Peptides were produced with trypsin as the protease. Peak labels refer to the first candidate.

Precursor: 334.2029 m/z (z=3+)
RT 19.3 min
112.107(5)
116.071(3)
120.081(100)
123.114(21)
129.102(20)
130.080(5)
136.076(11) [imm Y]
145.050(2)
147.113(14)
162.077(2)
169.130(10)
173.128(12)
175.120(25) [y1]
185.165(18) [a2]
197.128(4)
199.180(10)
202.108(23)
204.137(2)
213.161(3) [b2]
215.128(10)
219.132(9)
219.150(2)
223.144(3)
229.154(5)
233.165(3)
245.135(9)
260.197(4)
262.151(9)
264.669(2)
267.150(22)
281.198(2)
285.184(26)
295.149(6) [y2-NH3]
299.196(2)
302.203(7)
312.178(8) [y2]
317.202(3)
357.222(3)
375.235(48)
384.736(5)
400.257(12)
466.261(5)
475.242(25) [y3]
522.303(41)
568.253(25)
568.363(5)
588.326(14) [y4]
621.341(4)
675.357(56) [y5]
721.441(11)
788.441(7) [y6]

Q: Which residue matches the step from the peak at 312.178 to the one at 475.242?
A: A difference of 163.064 is observed; it matches tyrosine (Y), residue mass 163.063.

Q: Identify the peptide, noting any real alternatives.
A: VILSIYHR, probability 99%

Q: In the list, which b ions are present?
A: b2.

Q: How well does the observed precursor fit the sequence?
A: We calculate m/z 334.2028, so the error is +0.3 ppm.